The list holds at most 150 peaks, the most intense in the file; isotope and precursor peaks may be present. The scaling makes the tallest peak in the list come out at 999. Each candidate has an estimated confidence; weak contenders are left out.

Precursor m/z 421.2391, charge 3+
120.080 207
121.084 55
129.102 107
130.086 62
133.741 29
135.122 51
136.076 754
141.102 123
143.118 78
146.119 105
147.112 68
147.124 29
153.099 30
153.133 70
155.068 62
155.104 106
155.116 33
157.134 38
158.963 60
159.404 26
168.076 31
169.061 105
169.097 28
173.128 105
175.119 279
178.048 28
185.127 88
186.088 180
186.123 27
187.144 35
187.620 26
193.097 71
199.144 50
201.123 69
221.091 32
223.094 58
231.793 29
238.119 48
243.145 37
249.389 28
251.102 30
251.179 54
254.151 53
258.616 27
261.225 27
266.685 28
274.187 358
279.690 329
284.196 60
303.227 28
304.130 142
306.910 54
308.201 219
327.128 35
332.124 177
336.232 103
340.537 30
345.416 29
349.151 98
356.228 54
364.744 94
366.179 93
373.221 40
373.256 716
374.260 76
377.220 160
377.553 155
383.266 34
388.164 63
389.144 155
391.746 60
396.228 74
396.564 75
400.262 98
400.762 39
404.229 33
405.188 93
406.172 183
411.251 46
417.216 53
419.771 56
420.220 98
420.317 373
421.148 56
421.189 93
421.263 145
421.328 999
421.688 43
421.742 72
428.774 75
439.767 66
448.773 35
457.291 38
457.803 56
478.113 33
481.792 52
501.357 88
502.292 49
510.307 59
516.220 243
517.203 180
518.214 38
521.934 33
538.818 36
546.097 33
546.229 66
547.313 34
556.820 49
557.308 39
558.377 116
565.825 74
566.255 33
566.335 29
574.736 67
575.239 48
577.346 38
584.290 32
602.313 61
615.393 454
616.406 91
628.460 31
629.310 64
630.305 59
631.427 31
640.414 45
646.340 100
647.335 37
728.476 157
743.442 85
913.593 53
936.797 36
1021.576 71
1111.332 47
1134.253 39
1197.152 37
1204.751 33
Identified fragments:
m/z 175.119: y1 +R
m/z 274.187: y2 +V
m/z 373.256: y3 +V
m/z 615.393: y4 +K[GG]
m/z 308.201: y4^2+
m/z 728.476: y5 +I
m/z 364.744: y5^2+
m/z 428.774: y6^2+ +Q
m/z 457.291: y7^2+ +G
m/z 538.818: y8^2+ +Y
m/z 186.088: b2 +QG
m/z 349.151: b3 +Y
m/z 406.172: b4 +G
m/z 356.228: y3-17
m/z 448.773: y7-17^2+
m/z 168.076: b2-18
m/z 169.061: b2-17
m/z 332.124: b3-17
m/z 388.164: b4-18
m/z 389.144: b4-17
m/z 516.220: b5-18
m/z 517.203: b5-17
m/z 629.310: b6-18
m/z 193.097: int(GY-28)
m/z 199.144: int(VV)
m/z 221.091: int(GY)
m/z 136.076: imm Y
m/z 374.260: y3 isotope
m/z 518.214: b5-17 isotope
m/z 616.406: y4 isotope
Top hit: QGYGQIK[GG]VVR (prob. 99%)
Mods: a diglycine remnant of ubiquitin on K7
Mass error: +1.3 ppm
Bonds covered: 8 of 9
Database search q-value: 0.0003
Species: Homo sapiens
Neutral mass: 1260.695 Da
Order taken from the database: Q1-G2

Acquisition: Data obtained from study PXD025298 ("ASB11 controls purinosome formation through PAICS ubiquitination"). Source organism: Homo sapiens. Conditions of this sample: material: kidney cells; treatment: proteasome inhibitor MG132; dose: 1 mM; time: 16 hours; medium: SILAC DMEM with 10% dialyzed fetal bovine serum; extract: K-ε-GG ubiquitin remnant peptide enrichment; method: SILAC (heavy Arg10/Lys6 vs light), Orbitrap Elite; silac mix: ASB11 overexpression (heavy) vs empty vector (light). The enzyme used for digestion was trypsin. Method used for fragmentation: HCD.